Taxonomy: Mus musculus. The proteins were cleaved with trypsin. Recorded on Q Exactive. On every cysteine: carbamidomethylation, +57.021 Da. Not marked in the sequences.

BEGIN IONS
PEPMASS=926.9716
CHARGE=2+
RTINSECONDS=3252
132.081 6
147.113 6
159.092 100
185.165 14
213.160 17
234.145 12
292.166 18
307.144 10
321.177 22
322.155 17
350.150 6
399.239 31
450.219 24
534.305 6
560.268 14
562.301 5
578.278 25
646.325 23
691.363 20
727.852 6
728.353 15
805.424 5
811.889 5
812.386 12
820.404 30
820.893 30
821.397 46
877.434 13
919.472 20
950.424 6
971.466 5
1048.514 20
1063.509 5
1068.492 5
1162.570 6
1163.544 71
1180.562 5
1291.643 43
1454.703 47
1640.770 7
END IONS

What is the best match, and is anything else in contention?
VLWYKDEVEIQESSK - 99%

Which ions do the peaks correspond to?
y1	147.11
imm W	159.09
a2	185.17
b2	213.16
y2	234.15
int. YK	292.17
y3	321.18
int. WY-CO	322.16
int. WY	350.15
b3	399.24
y4	450.22
a4	534.31
y5-H2O	560.27
b4	562.30
y5	578.28
y11 2+	646.33
y6	691.36
y12 2+	727.85
b6	805.42
y13-H2O 2+	811.89
y13-NH3 2+	812.39
y7	820.40
y13 2+	820.89
y13 2+ 13C	821.40
y14 2+	877.43
y8	919.47
y9	1048.51
b9	1162.57
y10	1163.54
y11	1291.64
y12	1454.70
y13	1640.77